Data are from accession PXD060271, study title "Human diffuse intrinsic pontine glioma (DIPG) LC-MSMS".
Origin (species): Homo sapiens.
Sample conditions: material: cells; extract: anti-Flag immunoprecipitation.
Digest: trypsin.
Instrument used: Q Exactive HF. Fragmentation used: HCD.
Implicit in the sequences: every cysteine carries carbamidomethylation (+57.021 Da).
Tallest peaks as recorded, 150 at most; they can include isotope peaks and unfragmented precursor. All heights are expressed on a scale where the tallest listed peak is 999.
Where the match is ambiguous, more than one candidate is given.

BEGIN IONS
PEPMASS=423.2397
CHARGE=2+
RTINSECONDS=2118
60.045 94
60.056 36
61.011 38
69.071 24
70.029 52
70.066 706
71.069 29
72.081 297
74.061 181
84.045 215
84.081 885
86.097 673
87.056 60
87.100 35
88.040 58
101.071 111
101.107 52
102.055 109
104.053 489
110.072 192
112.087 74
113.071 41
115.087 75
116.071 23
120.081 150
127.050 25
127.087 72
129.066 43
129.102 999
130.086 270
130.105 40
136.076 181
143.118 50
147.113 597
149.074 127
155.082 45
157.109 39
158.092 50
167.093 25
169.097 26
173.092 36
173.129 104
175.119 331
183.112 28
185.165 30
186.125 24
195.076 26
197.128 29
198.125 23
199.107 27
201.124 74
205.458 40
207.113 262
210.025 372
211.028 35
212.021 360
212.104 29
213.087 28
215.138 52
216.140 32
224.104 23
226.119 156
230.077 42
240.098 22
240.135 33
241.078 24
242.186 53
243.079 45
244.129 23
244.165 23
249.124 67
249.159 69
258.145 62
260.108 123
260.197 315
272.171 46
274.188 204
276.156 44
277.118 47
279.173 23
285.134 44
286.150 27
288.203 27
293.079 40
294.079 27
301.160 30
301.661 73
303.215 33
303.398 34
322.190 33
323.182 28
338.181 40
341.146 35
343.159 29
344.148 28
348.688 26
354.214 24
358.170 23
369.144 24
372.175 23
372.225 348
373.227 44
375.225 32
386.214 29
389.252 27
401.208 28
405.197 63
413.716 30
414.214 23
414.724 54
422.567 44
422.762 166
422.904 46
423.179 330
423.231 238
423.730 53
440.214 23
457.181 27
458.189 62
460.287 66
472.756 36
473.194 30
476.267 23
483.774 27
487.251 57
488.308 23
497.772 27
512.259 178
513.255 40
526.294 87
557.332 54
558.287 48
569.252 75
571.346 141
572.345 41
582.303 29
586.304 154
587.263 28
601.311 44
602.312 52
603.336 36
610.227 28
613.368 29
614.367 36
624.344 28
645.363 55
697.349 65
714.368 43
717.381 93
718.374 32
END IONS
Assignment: KNDIDLK, 98%
Modifications: none
Formula: C36H64N10O13
Calculated monoisotopic mass: 844.4654 Da
Precursor error: -0.7 ppm
Matched intensity: 33%
Cleavages seen: 6 of 6
Protein: Beta-1,3-glucosyltransferase (B3GLCT, Q6Y288)
Organism: Homo sapiens
Measured neutral mass: 844.465 Da
Stretches of unproven order: none
Peak identities:
84.081  Imm-K-NH3
86.097  Imm-L/I
87.056  Imm-N
87.100  Imm-L/I 13C
88.040  Imm-D
101.107  a1
129.102  y1-H2O
130.086  y1-NH3
130.105  y1-H2O 13C
147.113  y1
226.119  b2-NH3
242.186  y2-H2O
260.197  y2
285.134  b5-NH3^2
341.146  b3-NH3
343.159  int. NDI
344.148  int. DID
358.170  b3
375.225  y3
414.724  parent-NH3^2
458.189  int. NDID
488.308  y4
569.252  b5-NH3
586.304  y5-NH3
603.336  y5
717.381  y6